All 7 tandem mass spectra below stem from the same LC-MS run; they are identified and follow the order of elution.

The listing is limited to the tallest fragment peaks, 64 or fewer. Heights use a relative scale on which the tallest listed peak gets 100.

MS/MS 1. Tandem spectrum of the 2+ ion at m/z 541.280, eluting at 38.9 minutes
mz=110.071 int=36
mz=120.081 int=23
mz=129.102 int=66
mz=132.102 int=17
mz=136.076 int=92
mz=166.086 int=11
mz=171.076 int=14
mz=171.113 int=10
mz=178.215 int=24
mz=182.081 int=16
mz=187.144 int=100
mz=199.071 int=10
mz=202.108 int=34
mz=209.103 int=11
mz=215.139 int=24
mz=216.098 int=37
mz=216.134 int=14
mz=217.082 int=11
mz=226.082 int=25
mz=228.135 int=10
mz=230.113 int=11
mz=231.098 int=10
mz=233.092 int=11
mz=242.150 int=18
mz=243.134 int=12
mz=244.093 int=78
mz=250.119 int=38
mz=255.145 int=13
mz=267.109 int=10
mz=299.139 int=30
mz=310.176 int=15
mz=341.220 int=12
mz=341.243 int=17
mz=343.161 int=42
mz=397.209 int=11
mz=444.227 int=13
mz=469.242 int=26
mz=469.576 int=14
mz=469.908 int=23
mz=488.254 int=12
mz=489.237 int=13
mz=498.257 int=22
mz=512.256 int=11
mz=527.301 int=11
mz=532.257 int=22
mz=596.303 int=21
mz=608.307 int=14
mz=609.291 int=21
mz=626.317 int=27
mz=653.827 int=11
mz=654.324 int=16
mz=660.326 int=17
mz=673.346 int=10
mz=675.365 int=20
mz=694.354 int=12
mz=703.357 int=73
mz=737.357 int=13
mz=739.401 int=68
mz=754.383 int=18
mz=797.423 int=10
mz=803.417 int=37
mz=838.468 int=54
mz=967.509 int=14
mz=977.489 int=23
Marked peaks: [(182.08, "y1"), (310.18, "y2"), (397.21, "y3"), (498.26, "y4"), (626.32, "y5"), (739.40, "y6"), (838.47, "y7"), (967.51, "y8"), (244.09, "b2"), (343.16, "b3"), (608.31, "y5-H2O"), (609.29, "y5-NH3"), (226.08, "b2-H2O"), (216.10, "a2"), (341.22, "int VIQ"), (136.08, "imm Y")]
Peptide: NEVIQTSKY [99%]
Monoisotopic mass: 1080.5451 Da
Bond coverage: 8 of 8

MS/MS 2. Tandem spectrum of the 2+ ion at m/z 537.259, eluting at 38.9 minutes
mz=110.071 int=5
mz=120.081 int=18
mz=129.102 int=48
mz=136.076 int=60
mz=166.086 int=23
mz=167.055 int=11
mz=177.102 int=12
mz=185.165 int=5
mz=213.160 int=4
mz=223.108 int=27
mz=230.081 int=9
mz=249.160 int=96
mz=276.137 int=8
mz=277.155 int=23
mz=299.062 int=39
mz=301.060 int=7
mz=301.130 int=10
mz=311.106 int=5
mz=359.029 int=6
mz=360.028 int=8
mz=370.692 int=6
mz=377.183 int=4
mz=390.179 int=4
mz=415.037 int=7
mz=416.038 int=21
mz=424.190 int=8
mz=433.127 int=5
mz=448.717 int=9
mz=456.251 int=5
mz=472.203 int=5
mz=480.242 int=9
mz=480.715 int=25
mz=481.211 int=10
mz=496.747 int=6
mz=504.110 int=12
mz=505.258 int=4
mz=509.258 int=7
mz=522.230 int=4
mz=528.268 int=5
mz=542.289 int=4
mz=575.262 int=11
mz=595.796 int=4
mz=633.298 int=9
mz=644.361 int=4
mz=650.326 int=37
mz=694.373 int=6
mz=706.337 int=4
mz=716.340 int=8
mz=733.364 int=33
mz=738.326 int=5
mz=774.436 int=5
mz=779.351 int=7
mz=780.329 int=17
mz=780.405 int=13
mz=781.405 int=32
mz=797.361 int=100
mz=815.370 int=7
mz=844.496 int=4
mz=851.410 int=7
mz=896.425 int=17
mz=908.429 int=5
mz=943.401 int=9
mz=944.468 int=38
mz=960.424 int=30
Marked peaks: [(166.09, "y1"), (223.11, "y2"), (522.23, "y5"), (650.33, "y6"), (797.36, "y7"), (960.42, "y8"), (480.72, "y8++"), (277.16, "b2"), (424.19, "b3"), (851.41, "b7"), (908.43, "b8"), (390.18, "y4-H2O"), (633.30, "y6-NH3"), (733.36, "y7-CH4SO"), (780.33, "y7-NH3"), (896.43, "y8-CH4SO"), (943.40, "y8-NH3"), (448.72, "y8-CH4SO++"), (472.20, "y8-NH3++"), (249.16, "a2"), (505.26, "p-CH4SO++"), (276.14, "int M(+15.99)K"), (311.11, "int YM(+15.99)"), (120.08, "imm F"), (136.08, "imm Y")]
Peptide: LYM(+15.99)KNGQGF [99%]
Monoisotopic mass: 1072.5012 Da
Bond coverage: 6 of 8

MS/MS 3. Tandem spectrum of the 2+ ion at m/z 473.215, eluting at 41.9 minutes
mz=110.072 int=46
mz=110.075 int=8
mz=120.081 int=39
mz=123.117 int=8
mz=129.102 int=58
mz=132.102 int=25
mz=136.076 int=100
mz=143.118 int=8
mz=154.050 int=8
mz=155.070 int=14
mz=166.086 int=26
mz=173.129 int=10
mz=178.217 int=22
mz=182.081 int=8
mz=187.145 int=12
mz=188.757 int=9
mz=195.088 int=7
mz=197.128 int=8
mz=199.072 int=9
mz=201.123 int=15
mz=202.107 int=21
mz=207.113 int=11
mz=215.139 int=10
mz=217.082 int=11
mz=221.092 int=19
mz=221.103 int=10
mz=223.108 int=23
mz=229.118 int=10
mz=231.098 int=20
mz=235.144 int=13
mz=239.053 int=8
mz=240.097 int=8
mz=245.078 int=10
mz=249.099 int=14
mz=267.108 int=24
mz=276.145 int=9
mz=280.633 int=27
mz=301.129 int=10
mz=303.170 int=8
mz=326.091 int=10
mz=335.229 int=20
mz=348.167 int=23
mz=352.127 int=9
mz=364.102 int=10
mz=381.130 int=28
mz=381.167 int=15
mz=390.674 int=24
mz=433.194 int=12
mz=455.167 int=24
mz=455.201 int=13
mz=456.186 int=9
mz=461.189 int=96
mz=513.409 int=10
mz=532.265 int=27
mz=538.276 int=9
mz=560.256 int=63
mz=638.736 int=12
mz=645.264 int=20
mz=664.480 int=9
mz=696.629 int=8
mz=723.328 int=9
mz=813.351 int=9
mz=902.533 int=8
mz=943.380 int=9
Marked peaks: [(166.09, "y1"), (223.11, "y2"), (267.11, "b2"), (461.19, "b4"), (231.10, "b4++"), (560.26, "b5"), (280.63, "b5++"), (390.67, "b7++"), (249.10, "b2-H2O"), (433.19, "a4"), (532.27, "a5"), (195.09, "int GH"), (221.09, "int YG"), (110.07, "imm H"), (120.08, "imm F"), (136.08, "imm Y")]
Peptide: HEGHVYGF [99%]
Monoisotopic mass: 944.4141 Da
Bond coverage: 5 of 7

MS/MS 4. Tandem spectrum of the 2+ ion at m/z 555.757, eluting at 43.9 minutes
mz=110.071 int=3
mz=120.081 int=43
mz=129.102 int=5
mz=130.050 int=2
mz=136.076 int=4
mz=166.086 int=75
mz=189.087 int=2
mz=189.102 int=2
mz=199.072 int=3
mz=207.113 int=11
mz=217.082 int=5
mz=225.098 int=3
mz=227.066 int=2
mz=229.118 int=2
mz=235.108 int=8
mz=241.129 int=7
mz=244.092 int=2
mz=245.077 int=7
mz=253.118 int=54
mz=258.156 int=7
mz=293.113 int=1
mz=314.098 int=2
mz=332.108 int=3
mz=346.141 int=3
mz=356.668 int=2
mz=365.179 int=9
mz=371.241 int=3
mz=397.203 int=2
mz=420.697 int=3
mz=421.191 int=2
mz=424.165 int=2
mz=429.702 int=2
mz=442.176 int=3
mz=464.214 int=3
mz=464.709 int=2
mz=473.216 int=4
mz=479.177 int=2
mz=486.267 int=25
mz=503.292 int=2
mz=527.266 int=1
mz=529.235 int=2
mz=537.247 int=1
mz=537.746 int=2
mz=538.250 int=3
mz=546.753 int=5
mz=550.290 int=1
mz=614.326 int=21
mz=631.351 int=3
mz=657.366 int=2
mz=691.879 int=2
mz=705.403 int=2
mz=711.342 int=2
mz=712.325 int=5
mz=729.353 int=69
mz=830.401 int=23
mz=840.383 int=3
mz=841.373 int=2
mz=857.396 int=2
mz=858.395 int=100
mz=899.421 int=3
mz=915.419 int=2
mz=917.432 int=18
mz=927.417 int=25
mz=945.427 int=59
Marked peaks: [(166.09, "y1"), (253.12, "y2"), (258.16, "b2"), (371.24, "b3"), (486.27, "b4"), (614.33, "b5"), (729.35, "b6"), (365.18, "b6++"), (858.40, "b7"), (429.70, "b7++"), (945.43, "b8"), (473.22, "b8++"), (235.11, "y2-H2O"), (479.18, "y4-H2O"), (241.13, "b2-NH3"), (711.34, "b6-H2O"), (712.33, "b6-NH3"), (356.67, "b6-NH3++"), (840.38, "b7-H2O"), (841.37, "b7-NH3"), (420.70, "b7-H2O++"), (421.19, "b7-NH3++"), (927.42, "b8-H2O"), (464.21, "b8-H2O++"), (464.71, "b8-NH3++"), (830.40, "a7"), (917.43, "a8"), (546.75, "p-H2O++"), (189.09, "int ES-CO"), (199.07, "int ES-H2O"), (217.08, "int ES"), (227.07, "int DE-H2O"), (229.12, "int LD"), (244.09, "int DQ"), (245.08, "int DE"), (314.10, "int DES-H2O"), (332.11, "int DES"), (120.08, "imm F")]
Peptide: TRLDQDESF [99%]
Monoisotopic mass: 1109.4989 Da
Bond coverage: 7 of 8

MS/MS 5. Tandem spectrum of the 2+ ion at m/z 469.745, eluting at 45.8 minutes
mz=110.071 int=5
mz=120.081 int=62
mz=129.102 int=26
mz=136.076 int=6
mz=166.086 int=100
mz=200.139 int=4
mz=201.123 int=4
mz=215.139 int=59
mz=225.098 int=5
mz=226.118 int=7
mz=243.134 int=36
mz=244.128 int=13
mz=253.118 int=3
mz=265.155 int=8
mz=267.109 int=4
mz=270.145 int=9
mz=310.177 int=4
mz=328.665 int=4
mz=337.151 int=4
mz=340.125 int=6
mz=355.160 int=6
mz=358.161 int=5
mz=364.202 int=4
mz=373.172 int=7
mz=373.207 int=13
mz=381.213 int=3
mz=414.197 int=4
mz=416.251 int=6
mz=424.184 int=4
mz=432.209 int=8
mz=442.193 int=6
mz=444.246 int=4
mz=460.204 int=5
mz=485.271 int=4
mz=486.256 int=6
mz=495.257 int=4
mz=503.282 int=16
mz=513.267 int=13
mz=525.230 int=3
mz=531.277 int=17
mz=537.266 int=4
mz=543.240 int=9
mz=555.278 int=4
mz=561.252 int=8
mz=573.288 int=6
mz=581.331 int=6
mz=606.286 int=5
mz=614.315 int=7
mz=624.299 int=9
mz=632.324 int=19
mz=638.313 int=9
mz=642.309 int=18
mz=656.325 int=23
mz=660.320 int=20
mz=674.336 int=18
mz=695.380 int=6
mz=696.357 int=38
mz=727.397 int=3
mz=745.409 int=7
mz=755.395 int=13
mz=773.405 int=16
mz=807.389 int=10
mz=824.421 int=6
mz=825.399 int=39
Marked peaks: [(166.09, "y1"), (265.16, "y2"), (581.33, "y5"), (696.36, "y6"), (825.40, "y7"), (243.13, "b2"), (358.16, "b3"), (486.26, "b4"), (573.29, "b5"), (674.34, "b6"), (773.41, "b7"), (807.39, "y7-H2O"), (555.28, "b5-H2O"), (656.33, "b6-H2O"), (328.67, "b6-H2O++"), (755.40, "b7-H2O"), (215.14, "a2"), (745.41, "a7"), (201.12, "int TV"), (244.13, "int DK"), (355.16, "int EDK-H2O"), (373.17, "int EDK"), (416.25, "int KSTV"), (432.21, "int DKST"), (460.20, "int EDKS"), (120.08, "imm F")]
Peptide: IEDKSTVF [99%]
Monoisotopic mass: 937.4757 Da
Bond coverage: 7 of 7

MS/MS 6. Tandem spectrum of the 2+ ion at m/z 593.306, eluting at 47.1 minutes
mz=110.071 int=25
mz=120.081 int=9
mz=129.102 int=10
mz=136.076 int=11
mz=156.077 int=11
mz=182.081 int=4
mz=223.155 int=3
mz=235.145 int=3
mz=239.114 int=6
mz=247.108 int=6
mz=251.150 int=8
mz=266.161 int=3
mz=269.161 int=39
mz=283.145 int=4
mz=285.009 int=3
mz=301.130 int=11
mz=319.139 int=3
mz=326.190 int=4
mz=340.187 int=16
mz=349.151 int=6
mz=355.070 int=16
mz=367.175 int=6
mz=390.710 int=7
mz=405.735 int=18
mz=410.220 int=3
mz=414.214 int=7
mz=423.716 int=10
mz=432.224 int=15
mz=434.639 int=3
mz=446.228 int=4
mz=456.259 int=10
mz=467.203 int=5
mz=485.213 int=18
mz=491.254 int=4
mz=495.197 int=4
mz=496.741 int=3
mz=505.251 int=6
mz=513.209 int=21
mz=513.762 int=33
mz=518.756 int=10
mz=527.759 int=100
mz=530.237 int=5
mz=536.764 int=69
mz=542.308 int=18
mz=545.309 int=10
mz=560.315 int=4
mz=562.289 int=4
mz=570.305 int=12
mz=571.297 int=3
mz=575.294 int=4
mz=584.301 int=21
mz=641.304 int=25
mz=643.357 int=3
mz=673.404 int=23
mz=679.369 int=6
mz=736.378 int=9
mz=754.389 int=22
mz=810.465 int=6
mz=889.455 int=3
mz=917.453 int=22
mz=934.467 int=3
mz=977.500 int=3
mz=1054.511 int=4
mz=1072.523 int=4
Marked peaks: [(269.16, "y2"), (432.22, "y3"), (545.31, "y4"), (673.40, "y5"), (810.47, "y6"), (405.74, "y6++"), (456.26, "y7++"), (513.21, "b4"), (641.30, "b5"), (754.39, "b6"), (917.45, "b7"), (1054.51, "b8"), (527.76, "b8++"), (251.15, "y2-H2O"), (414.21, "y3-H2O"), (495.20, "b4-H2O"), (736.38, "b6-H2O"), (518.76, "b8-H2O++"), (247.11, "a2"), (485.21, "a4"), (889.46, "a7"), (584.30, "p-H2O++"), (239.11, "int TH"), (266.16, "int HK"), (301.13, "int YH"), (542.31, "int HKIY"), (110.07, "imm H"), (136.08, "imm Y")]
Peptide: (-17.03)-QYTHKIYHL [99%]
Monoisotopic mass: 1184.5978 Da
Bond coverage: 7 of 8

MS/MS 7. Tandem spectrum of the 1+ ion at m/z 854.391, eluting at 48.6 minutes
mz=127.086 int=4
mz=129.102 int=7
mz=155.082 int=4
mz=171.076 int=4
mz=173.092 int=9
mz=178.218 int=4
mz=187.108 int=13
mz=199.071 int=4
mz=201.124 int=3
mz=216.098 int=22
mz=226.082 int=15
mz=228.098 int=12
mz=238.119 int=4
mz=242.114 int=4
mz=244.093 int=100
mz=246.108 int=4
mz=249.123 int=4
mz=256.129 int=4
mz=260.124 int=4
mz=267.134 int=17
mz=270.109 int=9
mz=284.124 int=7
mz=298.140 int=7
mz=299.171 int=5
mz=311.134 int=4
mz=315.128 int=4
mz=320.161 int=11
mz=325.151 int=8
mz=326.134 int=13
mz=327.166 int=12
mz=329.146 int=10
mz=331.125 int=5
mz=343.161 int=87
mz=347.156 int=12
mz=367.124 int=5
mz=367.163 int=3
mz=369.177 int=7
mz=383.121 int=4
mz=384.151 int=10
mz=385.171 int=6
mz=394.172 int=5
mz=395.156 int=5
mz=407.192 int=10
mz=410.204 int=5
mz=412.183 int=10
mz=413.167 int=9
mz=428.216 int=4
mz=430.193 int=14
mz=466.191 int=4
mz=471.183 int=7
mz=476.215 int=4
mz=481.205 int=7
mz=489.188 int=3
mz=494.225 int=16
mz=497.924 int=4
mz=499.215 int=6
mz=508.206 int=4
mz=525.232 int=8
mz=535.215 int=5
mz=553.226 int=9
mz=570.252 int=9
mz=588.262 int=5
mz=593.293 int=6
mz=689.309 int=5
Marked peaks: [(267.13, "y2"), (244.09, "b2"), (343.16, "b3"), (430.19, "b4"), (588.26, "b6"), (689.31, "b7"), (249.12, "y2-H2O"), (320.16, "y3-H2O"), (407.19, "y4-H2O"), (494.23, "y5-H2O"), (593.29, "y6-H2O"), (412.18, "b4-H2O"), (413.17, "b4-NH3"), (499.22, "b5-H2O"), (570.25, "b6-H2O"), (216.10, "a2"), (155.08, "int AT-H2O"), (173.09, "int AT"), (187.11, "int VS"), (228.10, "int SSA-H2O"), (242.11, "int SAT-H2O"), (246.11, "int SSA"), (260.12, "int SAT"), (347.16, "int SSAT")]
Peptide: NEVSSATF [99%]
Monoisotopic mass: 853.3818 Da
Bond coverage: 5 of 7

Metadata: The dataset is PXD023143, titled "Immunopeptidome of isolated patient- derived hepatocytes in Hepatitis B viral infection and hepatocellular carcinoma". Taxon: Homo sapiens. The peptides under study were measured in the absence of a protease digestion step. The instrument in this experiment was Orbitrap Fusion Lumos; ions were fragmented by HCD.